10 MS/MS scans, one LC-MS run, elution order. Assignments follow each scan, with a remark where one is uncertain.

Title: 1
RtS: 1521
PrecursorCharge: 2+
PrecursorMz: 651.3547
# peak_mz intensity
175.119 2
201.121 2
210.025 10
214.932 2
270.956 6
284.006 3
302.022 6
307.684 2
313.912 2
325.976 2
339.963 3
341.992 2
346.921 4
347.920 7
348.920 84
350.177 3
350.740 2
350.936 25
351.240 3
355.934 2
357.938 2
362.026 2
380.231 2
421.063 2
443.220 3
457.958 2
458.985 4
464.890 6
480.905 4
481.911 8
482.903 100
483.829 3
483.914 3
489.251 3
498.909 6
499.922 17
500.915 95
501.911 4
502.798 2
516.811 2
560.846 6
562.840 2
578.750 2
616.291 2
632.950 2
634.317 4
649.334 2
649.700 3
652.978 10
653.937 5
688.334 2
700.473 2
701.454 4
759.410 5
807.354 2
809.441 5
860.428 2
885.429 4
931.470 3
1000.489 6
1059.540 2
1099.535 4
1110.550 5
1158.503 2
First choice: no reliable match

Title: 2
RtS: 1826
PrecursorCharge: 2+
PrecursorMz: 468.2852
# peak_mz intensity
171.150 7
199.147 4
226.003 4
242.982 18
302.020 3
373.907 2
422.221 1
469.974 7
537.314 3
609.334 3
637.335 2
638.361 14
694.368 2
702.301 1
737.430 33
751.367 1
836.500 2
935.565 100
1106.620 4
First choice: VVVTYARK (prob. 90%)
PTMs: none
Monoisotopic mass: 934.5600 Da
Source protein: Large ribosomal subunit protein uL5 (rplE, Q3K600)
Ion assignments:
935.565,precursor
737.430,y6
638.361,y5
171.150,a2
199.147,b2
537.314,y4
836.500,y7

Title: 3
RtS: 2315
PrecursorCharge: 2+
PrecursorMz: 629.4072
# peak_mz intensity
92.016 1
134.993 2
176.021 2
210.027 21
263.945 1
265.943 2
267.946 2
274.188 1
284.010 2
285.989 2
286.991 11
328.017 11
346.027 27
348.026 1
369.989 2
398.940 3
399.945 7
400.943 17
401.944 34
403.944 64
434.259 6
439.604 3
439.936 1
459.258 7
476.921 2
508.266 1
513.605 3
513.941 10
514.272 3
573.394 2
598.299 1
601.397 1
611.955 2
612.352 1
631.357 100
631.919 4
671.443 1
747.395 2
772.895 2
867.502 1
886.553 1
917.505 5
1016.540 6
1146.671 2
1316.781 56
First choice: unknown

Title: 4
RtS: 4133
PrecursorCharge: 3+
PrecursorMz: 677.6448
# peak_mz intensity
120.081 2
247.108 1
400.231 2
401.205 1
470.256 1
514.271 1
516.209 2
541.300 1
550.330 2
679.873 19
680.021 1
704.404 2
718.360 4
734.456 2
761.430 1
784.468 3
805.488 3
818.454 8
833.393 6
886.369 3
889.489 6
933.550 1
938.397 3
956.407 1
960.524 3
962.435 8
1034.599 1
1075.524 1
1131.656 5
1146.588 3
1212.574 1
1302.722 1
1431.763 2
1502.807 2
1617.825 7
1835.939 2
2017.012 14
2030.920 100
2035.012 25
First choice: AAASWDTDEGGQMLGGHSIK (prob. 60%)
Ion assignments:
2030.920,precursor
886.369,b18(2+)
541.300,y5
514.271,y10(2+)

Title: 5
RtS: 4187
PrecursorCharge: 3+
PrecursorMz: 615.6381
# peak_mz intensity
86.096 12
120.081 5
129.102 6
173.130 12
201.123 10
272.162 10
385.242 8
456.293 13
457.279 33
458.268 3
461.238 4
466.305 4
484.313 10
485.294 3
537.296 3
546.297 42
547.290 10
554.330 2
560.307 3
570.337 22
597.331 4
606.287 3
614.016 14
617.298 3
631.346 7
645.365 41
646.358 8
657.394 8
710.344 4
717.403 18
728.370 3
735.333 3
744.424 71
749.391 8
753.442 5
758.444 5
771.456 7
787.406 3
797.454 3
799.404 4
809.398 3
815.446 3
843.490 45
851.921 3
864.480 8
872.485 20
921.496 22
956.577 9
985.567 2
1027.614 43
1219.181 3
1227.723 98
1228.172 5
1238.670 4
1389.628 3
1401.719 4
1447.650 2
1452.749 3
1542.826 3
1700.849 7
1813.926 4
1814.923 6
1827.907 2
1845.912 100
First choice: none found
Part of the spectrum fits: TVALVSSIPNVK/2 at m/z 614.37, with b2 201.123, b3 272.162, b4 385.242, y4 457.279, b5 484.313, y6 657.394, y7 744.424, b8 771.456, y8 843.490, y9 956.577, y10 1027.614

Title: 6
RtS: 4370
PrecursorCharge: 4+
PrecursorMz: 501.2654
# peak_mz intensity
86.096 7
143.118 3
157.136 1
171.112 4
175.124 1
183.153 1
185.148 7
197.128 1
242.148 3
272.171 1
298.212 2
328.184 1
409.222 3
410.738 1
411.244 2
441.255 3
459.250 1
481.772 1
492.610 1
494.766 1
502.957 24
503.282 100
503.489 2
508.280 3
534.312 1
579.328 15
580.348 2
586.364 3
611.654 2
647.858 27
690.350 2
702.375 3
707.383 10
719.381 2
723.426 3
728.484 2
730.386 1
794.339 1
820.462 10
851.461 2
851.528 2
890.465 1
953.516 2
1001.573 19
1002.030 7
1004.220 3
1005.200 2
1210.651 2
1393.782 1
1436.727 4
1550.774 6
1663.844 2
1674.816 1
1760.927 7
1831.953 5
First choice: GLAPINPEHIRDEISGGAR (prob. 75%)
Ion assignments:
86.096,L/I immonium
1760.927,y16
1550.774,y14
1831.953,y17
1436.727,y13
171.112,b2
143.118,a2
242.148,b3
1663.844,y15
1210.651,y11

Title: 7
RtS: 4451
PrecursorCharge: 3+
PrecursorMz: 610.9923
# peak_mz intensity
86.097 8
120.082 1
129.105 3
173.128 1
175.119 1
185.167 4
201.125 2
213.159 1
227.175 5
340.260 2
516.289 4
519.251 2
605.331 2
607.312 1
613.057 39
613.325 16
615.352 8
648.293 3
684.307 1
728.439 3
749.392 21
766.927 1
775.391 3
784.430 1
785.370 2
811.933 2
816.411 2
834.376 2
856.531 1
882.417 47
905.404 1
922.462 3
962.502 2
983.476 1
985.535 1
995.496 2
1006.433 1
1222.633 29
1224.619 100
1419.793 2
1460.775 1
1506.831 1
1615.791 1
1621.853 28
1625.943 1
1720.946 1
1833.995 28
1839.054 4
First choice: no reliable match

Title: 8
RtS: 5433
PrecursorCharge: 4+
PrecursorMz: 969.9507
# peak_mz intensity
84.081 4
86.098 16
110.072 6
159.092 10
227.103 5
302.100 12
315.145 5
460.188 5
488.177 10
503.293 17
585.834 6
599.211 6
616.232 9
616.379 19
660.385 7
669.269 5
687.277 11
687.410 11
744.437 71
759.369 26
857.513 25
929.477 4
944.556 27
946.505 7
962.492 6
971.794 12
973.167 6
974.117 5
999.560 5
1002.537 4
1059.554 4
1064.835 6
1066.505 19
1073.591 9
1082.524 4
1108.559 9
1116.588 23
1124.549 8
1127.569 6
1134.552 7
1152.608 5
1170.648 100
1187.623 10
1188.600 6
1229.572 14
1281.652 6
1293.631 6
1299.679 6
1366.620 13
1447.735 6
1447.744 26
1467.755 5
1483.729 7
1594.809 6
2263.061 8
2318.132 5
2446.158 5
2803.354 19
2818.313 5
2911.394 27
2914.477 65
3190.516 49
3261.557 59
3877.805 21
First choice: DGAWQEGTLTDDNVLHISEGSTALHYGQQC(cam)FEGLK (prob. 60%)
Ion assignments:
3190.516,y29
1066.505,y9
86.098,L/I immonium
1229.572,y10
1366.620,y11
687.277,b6
159.092,W immonium
110.072,H immonium
2818.313,y25
669.269,b6-H2O
84.081,K-NH3 immonium

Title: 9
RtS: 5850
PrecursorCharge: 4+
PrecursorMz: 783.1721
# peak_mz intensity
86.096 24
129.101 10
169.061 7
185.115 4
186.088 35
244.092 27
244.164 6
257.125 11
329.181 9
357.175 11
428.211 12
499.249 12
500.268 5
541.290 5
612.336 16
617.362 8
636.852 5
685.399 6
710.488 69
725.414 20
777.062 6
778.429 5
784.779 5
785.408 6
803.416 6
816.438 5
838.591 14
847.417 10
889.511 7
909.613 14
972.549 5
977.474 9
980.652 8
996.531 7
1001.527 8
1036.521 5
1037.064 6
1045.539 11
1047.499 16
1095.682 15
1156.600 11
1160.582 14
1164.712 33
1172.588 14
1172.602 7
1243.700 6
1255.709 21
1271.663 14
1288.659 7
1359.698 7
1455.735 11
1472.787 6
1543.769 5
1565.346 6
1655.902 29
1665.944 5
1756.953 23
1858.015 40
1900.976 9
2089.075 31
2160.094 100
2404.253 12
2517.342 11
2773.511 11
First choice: unknown

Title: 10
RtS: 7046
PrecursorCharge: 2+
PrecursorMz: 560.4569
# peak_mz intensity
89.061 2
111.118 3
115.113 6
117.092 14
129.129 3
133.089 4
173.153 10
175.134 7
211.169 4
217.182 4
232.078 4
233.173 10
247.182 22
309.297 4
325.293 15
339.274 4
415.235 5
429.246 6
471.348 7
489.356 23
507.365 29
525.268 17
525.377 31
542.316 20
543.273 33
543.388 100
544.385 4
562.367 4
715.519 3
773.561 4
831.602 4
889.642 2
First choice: no reliable match

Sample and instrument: organism=Pseudomonas fluorescens. Cultures grown 24 h in BHI broth, pelleted; whole-cell lysates urea-denatured, cysteines alkylated with iodoacetamide, trypsin digested; nanoLC-MS/MS on TripleTOF 6600 with information-dependent acquisition, ProteinPilot search against UniProt P. fluorescens. Conditions of this sample: material: cells; medium: BHI broth; time: 24 h growth; extract: whole-cell lysate, tryptic digest. Proteolysis was carried out with trypsin. Recorded on TripleTOF 6600.